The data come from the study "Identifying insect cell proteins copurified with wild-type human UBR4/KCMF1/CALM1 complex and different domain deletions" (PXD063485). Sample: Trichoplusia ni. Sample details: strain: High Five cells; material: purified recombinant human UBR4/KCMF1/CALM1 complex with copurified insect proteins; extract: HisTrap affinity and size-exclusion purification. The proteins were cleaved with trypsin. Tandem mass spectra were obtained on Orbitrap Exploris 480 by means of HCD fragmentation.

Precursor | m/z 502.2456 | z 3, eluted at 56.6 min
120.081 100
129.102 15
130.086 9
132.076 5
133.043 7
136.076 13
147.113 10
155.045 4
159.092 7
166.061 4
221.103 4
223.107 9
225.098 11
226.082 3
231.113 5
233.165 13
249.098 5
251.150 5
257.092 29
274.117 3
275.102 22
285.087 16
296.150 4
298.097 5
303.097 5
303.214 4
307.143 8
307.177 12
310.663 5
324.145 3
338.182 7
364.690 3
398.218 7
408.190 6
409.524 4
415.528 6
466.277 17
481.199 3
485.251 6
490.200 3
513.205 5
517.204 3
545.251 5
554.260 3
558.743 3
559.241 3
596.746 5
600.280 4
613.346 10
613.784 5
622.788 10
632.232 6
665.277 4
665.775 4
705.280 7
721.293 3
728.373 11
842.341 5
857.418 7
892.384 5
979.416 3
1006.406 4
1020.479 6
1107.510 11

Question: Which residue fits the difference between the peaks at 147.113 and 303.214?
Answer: The match is arginine (R): gap 156.101, residue mass 156.101.

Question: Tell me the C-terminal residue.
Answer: K (lysine).

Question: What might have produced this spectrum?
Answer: FLHSYEDFYRK
Match probability: 0.99

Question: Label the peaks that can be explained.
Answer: {"147.113": "y1", "303.214": "y2", "466.277": "y3", "613.346": "y4", "307.177": "y4++", "728.373": "y5", "364.690": "y5++", "857.418": "y6", "1020.479": "y7", "1107.510": "y8", "554.260": "y8++", "622.788": "y9++", "415.528": "y9+++", "398.218": "b3", "485.251": "b4", "892.384": "b7", "129.102": "y1-H2O", "130.086": "y1-NH3", "545.251": "y8-H2O++", "613.784": "y9-H2O++", "233.165": "a2", "225.098": "internal-HS", "251.150": "internal-LH", "338.182": "internal-LHS", "517.204": "internal-HSYE", "120.081": "imm(F)", "136.076": "imm(Y)"}